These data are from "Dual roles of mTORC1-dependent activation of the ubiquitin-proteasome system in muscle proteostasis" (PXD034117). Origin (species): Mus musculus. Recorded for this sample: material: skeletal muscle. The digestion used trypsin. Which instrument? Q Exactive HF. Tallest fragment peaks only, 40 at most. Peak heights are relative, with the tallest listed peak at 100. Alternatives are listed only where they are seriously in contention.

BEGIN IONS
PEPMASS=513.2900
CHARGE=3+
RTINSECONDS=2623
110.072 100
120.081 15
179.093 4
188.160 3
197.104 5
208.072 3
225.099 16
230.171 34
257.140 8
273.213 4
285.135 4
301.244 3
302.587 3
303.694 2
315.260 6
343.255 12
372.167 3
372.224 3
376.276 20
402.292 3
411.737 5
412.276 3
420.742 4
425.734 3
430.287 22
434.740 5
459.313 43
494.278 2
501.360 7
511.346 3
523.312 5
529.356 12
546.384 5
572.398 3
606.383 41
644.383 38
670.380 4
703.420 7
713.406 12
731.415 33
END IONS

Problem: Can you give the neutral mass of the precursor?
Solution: Computed: 1536.848 Da. Method: (m/z − 1.00728) × 3.

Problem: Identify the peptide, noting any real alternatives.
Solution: (+229.16)-LSVN(+0.98)SHFM(+15.99)K(+229.16)
Confidence: firm

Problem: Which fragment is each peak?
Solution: 110.072 [imm. H], 120.081 [imm. F], 197.104 [int SH-CO], 225.099 [int SH], 230.171 [whole tag], 257.140 [int HF-CO], 285.135 [int HF], 315.260 [a1], 343.255 [b1], 372.167 [int SHF], 376.276 [y1], 402.292 [a2], 412.276 [b2-H2O], 425.734 [b6-H2O 2+], 430.287 [b2], 434.740 [b6 2+], 459.313 [y2-CH4SO], 501.360 [a3], 511.346 [b3-H2O], 523.312 [y2], 529.356 [b3], 606.383 [y3-CH4SO], 644.383 [b4], 670.380 [y3], 703.420 [a5], 713.406 [b5-H2O], 731.415 [b5]

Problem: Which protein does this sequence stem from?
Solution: Acyl carrier protein, mitochondrial (Ndufab1, Q9CR21), residues 98 to 106.

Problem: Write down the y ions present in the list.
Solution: y1, y2 and y3.

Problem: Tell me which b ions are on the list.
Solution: b1, b2, b3, b4, b5 and b6.